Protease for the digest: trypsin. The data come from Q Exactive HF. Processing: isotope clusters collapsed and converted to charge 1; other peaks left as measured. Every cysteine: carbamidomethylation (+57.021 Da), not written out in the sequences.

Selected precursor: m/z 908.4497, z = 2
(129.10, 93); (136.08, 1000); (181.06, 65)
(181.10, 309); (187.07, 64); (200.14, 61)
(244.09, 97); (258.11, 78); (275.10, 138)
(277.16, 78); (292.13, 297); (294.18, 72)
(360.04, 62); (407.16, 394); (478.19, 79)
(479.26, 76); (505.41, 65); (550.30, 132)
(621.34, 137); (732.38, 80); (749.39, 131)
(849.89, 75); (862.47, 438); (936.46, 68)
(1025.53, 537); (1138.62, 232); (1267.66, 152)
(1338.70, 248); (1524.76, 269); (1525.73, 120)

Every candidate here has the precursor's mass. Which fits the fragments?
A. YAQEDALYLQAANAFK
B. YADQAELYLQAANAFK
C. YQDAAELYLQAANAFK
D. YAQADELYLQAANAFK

Final answer: C, YQDAAELYLQAANAFK. b and y ion matches: 8 for A, 11 for B, 14 for C and 9 for D.

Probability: 99%
Fragment matches: 294.18 (y2), 479.26 (y4), 550.30 (y5), 621.34 (y6), 749.39 (y7), 862.47 (y8), 1025.53 (y9), 1138.62 (y10), 1267.66 (y11), 1338.70 (y12), 1524.76 (y14), 292.13 (b2), 407.16 (b3), 478.19 (b4), 129.10 (y1-H2O), 277.16 (y2-NH3), 732.38 (y7-NH3), 275.10 (b2-NH3), 244.09 (int QD), 258.11 (int DAA), 136.08 (imm Y)